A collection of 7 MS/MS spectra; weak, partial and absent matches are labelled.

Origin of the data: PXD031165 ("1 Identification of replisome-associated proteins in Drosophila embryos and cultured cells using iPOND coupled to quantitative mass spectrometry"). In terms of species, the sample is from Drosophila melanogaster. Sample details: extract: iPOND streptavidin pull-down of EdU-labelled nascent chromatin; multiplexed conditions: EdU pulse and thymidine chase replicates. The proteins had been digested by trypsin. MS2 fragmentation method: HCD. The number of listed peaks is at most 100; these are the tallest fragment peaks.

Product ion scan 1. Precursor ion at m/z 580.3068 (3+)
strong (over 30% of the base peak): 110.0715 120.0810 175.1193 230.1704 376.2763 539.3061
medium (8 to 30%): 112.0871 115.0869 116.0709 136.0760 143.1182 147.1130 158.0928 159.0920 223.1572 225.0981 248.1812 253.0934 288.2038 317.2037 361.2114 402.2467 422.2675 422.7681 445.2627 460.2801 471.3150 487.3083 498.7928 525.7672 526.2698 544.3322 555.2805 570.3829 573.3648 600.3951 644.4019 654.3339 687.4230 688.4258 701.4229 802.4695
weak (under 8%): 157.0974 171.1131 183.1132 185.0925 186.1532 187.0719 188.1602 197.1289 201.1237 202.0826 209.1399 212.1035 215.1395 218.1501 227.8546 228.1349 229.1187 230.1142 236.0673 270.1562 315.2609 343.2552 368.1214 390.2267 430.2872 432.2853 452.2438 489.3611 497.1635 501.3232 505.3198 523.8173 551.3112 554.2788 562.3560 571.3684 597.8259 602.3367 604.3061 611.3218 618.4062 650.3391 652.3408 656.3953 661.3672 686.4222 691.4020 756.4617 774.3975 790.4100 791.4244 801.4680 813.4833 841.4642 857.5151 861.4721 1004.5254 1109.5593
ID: (tmt)-SIGLSNFN(deam)AAQTER isolated at M+1 [0.65] or (tmt)-SIGLSNFNAAQTER isolated at M+2 [0.15] or (tmt)-SIGLSN(deam)FNAAQTER isolated at M+1 [0.05]
Deamidation and a 13C precursor both add about 1 Da.
Fragment matches for the leading candidate: 120.0810 [immonium F]; 175.1193 [y1]; 230.1704 [whole tag]; 158.0928 [y1-NH3]; 487.3083 [b3]; 688.4258 [b5 iso1]; 687.4230 [b5]; 600.3951 [b4]; 112.0871 [immonium R-NH3]; 317.2037 [b1]; 802.4695 [b6 iso1]; 430.2872 [b2]; 604.3061 [y5]; 801.4680 [b6]

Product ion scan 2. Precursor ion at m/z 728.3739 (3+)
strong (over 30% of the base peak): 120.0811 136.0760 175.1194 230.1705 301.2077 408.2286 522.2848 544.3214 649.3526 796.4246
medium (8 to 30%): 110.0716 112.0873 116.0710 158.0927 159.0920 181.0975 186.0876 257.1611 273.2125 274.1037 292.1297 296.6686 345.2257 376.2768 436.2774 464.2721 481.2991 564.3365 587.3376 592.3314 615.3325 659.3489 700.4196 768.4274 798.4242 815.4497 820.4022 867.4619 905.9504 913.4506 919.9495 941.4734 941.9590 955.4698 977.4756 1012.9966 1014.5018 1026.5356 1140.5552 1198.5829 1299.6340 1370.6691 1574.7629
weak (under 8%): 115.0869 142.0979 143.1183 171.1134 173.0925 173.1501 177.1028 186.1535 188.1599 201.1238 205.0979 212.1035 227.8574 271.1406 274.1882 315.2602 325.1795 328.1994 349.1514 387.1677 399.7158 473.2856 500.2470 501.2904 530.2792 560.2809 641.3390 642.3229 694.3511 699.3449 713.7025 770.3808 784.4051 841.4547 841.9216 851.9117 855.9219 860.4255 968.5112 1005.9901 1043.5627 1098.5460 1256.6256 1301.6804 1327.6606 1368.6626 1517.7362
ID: (tmt)-AYQGFATGDIDRDAQAVR [0.99]
Fragment matches: 175.1194 [y1]; 120.0811 [immonium F]; 230.1705 [whole tag]; 649.3526 [b4]; 522.2848 [y9^2]; 544.3214 [y5]; 136.0760 [immonium Y]; 408.2286 [y7^2]; 301.2077 [b1]; 796.4246 [b5]; 592.3314 [b3]; 659.3489 [y6]; 919.9495 [b15^2]; 464.2721 [b2]; 1140.5552 [b9]; 913.4506 [y8-NH3]; 867.4619 [b6]; 273.2125 [a1]; 1198.5829 [y11-NH3]; 158.0927 [y1-NH3]; 768.4274 [a5]; 798.4242 [y7-NH3]; 941.9590 [y17^2]; 1026.5356 [y9-NH3]; 1299.6340 [y12-NH3]; 1370.6691 [y13-NH3]; 955.4698 [b16^2]; 112.0873 [immonium R-NH3]; 820.4022 [b13^2]; 1574.7629 [y15-NH3]; 292.1297 [YQ internal]; 257.1611 [y2-NH3]; 345.2257 [y3]; 815.4497 [y7]; 436.2774 [a2]; 186.0876 [QG internal]; 564.3365 [a3]; 274.1037 [TGD internal]; 851.9117 [y16-NH3^2]; 860.4255 [y16^2]; 968.5112 [b7]; 349.1514 [YQG internal]; 173.0925 [AT internal]; 177.1028 [GF-CO internal]; 642.3229 [y6-NH3]; 641.3390 [y6-H2O]; 473.2856 [y4]; 1368.6626 [b11]; 855.9219 [b14^2]; 143.1183 [AV-CO internal]; 1517.7362 [y14-NH3]; 271.1406 [AQA internal]; 274.1882 [y2]; 694.3511 [y13^2]; 328.1994 [y3-NH3]; 1043.5627 [y9]; 205.0979 [GF internal]; 171.1134 [AV internal]; 500.2470 [DIDR internal]; 399.7158 [y7-NH3^2]

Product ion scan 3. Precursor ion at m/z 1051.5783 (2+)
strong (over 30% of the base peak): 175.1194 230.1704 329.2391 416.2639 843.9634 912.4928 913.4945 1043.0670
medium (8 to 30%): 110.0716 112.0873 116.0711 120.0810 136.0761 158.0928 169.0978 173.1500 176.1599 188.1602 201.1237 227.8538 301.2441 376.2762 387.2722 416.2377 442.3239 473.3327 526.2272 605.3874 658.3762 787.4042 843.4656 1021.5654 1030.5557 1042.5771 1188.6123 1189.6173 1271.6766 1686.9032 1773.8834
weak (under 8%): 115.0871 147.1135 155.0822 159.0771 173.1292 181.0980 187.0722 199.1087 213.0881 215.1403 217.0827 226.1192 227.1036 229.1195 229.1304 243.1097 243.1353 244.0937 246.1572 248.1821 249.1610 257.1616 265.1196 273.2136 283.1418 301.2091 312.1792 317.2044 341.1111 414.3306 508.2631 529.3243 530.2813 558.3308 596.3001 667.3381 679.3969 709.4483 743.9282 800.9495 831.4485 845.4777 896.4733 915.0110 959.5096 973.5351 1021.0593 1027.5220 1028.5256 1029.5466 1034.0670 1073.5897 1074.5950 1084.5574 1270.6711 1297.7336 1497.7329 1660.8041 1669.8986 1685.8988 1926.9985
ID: (tmt)-ADLEETGRVLSIGDGIAR isolated at M+1 [0.90]
Fragment matches: 230.1704 [whole tag]; 175.1194 [y1]; 416.2639 [y4]; 843.9634 [b14^2 iso1]; 1686.9032 [b14 iso1]; 1042.5771 [parent-NH3^2]; 416.2377 [b2]; 158.0928 [y1-NH3]; 843.4656 [b14^2]; 787.4042 [b5]; 112.0873 [immonium R-NH3]; 658.3762 [b4]; 229.1304 [y2-NH3]; 301.2091 [b1]; 1297.7336 [y13-NH3]; 1685.8988 [b14]; 1084.5574 [b8-NH3]; 529.3243 [b3]; 246.1572 [y2]; 273.2136 [a1]

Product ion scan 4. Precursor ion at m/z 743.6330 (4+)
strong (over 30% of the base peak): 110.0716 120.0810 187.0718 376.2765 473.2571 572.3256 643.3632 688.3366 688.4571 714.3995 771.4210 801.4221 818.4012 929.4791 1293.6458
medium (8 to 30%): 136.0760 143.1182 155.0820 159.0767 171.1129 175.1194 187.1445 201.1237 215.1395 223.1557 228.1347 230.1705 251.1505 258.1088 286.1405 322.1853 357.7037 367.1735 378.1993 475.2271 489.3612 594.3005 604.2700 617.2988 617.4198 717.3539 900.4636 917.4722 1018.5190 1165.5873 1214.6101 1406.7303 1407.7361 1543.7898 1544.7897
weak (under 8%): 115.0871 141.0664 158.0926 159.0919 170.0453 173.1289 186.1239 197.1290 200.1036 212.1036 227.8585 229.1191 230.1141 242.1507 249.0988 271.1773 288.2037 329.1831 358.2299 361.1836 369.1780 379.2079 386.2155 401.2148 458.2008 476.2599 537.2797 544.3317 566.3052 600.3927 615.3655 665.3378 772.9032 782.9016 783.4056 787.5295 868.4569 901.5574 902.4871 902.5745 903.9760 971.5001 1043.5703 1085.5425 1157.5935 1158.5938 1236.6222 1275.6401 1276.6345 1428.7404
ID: (tmt)-GADVAAGEAGGITQHIGAFTVTLENGER isolated at M+1 [0.90]
Fragment matches: 643.3632 [b5]; 473.2571 [b3]; 572.3256 [b4]; 110.0716 [immonium H]; 771.4210 [b7]; 1293.6458 [y12]; 120.0810 [immonium F]; 187.0718 [AD internal]; 714.3995 [b6]; 818.4012 [y7]; 230.1705 [whole tag]; 175.1194 [y1]; 604.2700 [y5]; 475.2271 [y4]; 1407.7361 [y13 iso1]; 1406.7303 [y13]; 900.4636 [b8]; 717.3539 [y6]; 1018.5190 [y9]; 258.1088 [AGE internal]; 367.1735 [TQH internal]; 223.1557 [HI-CO internal]; 1544.7897 [y14 iso1]; 187.1445 [IT-CO internal]; 1165.5873 [y10]; 215.1395 [IT internal]; 201.1237 [TV internal]; 917.4722 [y8]; 286.1405 [ADV internal]; 251.1505 [HI internal]; 228.1347 [GGI internal]; 143.1182 [VA-CO internal]; 171.1129 [VA internal]; 1543.7898 [y14]; 159.0767 [AD-CO internal]; 1085.5425 [b11]; 783.4056 [b15^2 iso1]; 158.0926 [y1-NH3]; 173.1289 [TV-CO internal]; 242.1507 [VAA internal]; 1236.6222 [y11]; 212.1036 [TQ-H2O internal]; 197.1290 [IT-H2O internal]; 458.2008 [y4-NH3]; 544.3317 [a4]; 615.3655 [a5]; 1276.6345 [y12-H2O iso1]; 200.1036 [AAG internal]; 379.2079 [QHI internal]; 782.9016 [b15^2]; 358.2299 [b2]; 329.1831 [GGIT internal]; 971.5001 [b9]; 361.1836 [y3]; 230.1141 [TQ internal]; 1275.6401 [y12-H2O]

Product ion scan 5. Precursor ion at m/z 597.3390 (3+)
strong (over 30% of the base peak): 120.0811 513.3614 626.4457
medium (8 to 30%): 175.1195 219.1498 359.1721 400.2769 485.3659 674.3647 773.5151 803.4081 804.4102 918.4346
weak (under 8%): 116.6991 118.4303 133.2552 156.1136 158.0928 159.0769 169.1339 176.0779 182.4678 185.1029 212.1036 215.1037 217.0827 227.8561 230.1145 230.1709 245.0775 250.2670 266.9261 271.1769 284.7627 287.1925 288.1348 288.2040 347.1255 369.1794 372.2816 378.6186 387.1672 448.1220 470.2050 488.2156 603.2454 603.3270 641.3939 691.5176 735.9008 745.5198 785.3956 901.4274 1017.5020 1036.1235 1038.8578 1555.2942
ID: (tmt)-GLLLFVDEAD(-h2o)AFLR [0.85]
Fragment matches: 120.0811 [immonium F]; 513.3614 [b3]; 626.4457 [b4]; 400.2769 [b2]; 918.4346 [y8]; 175.1195 [y1]; 773.5151 [b5]; 674.3647 [y6]; 485.3659 [a3]; 803.4081 [y7]; 372.2816 [a2]; 603.3270 [y5]; 288.2040 [y2]; 1017.5020 [y9]; 245.0775 [DE internal]; 745.5198 [a5]; 230.1709 [whole tag]; 287.1925 [b1]; 785.3956 [y7-H2O]; 158.0928 [y1-NH3]; 271.1769 [y2-NH3]; 387.1672 [AD(-h2o)AF internal]; 215.1037 [VD internal]; 217.0827 [DE-CO internal]

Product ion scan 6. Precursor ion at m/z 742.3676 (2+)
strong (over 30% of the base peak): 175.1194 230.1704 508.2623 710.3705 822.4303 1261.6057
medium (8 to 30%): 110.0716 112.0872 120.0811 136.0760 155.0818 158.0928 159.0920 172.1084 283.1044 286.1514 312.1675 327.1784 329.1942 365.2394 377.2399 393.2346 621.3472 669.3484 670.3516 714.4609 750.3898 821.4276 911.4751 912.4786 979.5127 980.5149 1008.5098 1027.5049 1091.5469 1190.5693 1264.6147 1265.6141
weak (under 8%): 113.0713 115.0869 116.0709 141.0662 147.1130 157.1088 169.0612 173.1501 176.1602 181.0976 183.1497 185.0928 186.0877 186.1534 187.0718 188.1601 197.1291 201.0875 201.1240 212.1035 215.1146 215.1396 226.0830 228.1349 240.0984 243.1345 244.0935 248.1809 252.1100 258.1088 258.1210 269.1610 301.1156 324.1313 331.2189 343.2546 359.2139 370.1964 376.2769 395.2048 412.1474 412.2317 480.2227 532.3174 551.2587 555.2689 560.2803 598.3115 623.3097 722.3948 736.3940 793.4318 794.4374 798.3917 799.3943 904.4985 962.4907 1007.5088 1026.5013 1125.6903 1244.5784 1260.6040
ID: (tmt)-YDIEAWM(ox)PGR isolated at M+1 [0.98]
Fragment matches: 230.1704 [whole tag]; 175.1194 [y1]; 508.2623 [b2]; 822.4303 [b5 iso1]; 312.1675 [y3-NH3]; 159.0920 [immonium W]; 821.4276 [b5]; 750.3898 [b4]; 912.4786 [y8-CH4SO iso1]; 136.0760 [immonium Y]; 980.5149 [a6 iso1]; 329.1942 [y3]; 158.0928 [y1-NH3]; 911.4751 [y8-CH4SO]; 1008.5098 [b6 iso1]; 670.3516 [y6-CH4SO iso1]; 1027.5049 [y9-CH4SO iso1]; 621.3472 [b3]; 669.3484 [y6-CH4SO]; 365.2394 [a1]; 979.5127 [a6]; 393.2346 [b1]; 112.0872 [immonium R-NH3]; 722.3948 [a4]; 1007.5088 [b6]; 412.2317 [y4-CH4SO]; 215.1146 [y2-NH3]; 794.4374 [a5 iso1]; 799.3943 [y7-CH4SO iso1]; 798.3917 [y7-CH4SO]; 1026.5013 [y9-CH4SO]; 793.4318 [a5]; 598.3115 [y5-CH4SO]; 157.1088 [y1-H2O]

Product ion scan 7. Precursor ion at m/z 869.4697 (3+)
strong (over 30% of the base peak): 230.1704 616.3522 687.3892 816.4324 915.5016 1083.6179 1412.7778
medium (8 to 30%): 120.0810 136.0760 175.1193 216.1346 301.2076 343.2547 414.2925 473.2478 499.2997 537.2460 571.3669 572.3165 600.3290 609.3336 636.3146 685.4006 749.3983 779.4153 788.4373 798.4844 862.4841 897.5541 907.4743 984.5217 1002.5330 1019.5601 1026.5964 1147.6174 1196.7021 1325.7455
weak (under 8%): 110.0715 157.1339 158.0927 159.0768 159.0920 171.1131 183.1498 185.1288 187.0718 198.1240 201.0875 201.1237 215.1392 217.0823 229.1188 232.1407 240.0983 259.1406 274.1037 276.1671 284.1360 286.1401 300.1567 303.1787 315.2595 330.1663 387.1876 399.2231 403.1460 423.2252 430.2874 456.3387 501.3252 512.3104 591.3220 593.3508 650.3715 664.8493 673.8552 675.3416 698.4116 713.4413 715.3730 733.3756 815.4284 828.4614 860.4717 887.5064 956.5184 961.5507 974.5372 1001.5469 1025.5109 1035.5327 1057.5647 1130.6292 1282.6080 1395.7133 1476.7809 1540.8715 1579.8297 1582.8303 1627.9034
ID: ALSDAEVSK(tmt)SEIGEVLLVGGM(ox)TR [0.99]
Fragment matches: 1083.6179 [y11-CH4SO]; 230.1704 [whole tag]; 1412.7778 [y14-CH4SO]; 798.4844 [y8-CH4SO]; 175.1193 [y1]; 685.4006 [y7-CH4SO]; 1196.7021 [y12-CH4SO]; 572.3165 [y6-CH4SO]; 897.5541 [y9-CH4SO]; 473.2478 [y5-CH4SO]; 600.3290 [b10-H2O^2]; 1325.7455 [y13-CH4SO]; 1026.5964 [y10-CH4SO]; 537.2460 [y5]; 1147.6174 [y11]; 862.4841 [y8]; 609.3336 [b10^2]; 636.3146 [y6]; 749.3983 [y7]; 157.1339 [a2]; 664.8493 [b11-H2O^2]; 286.1401 [GEV internal]; 276.1671 [y2]; 259.1406 [y2-NH3]; 673.8552 [b11^2]; 158.0927 [y1-NH3]; 961.5507 [y9]; 1130.6292 [b9]; 185.1288 [b2]; 300.1567 [AEV internal]; 330.1663 [SEI internal]; 399.2231 [IGEV internal]; 1476.7809 [y14]; 387.1876 [b4]; 403.1460 [SDAE internal]; 274.1037 [SDA internal]